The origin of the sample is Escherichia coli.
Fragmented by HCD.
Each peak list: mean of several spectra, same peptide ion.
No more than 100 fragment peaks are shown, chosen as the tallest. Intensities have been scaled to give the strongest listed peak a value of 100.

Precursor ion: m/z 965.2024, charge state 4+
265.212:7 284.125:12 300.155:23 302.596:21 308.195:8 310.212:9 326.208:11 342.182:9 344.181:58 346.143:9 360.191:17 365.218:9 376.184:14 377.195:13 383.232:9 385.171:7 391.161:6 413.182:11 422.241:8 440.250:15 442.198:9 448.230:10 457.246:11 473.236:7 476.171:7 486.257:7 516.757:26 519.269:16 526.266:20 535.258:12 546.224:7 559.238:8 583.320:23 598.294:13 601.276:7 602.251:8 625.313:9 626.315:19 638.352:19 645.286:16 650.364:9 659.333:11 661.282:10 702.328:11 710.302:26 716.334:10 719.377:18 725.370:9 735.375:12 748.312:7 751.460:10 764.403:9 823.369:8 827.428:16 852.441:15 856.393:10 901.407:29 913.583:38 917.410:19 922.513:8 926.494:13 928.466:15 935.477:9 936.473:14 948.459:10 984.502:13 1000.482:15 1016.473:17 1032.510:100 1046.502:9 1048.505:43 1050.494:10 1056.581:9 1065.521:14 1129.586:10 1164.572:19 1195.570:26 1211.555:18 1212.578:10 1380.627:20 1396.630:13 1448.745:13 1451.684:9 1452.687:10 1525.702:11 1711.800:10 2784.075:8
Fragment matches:
mz,ion
300.155,b3
360.191,y7^2
377.195,y3
448.230,y4
516.757,y10^2
519.269,y5
598.294,y11^2
661.282,b6
719.377,y7
917.410,b9
935.477,y9
1016.473,b10
1032.510,y10
1195.570,y11
1380.627,y13
1451.684,y14
1452.687,y14+i
Proposed sequence: AEVM(+15.99)DVANAVLDGTDAVM(+15.99)LSAETAAGQYPSETVAAMAR, 0.90
PTMs: oxidation on M4 and oxidation on M18 | Chemical formula: C160H261N43O61S3 | Calculated mass: 3856.7805 Da | Share of listed intensity explained: 28% | From protein: Pyruvate kinase II (pykA, P21599) | Protein positions: 299-336 | Organism: Escherichia coli | Order taken from the database: A1-V3, M4-V6, A7-A9, L11-A24, G26-Q27, S30-E31, T32-V33, M36-R38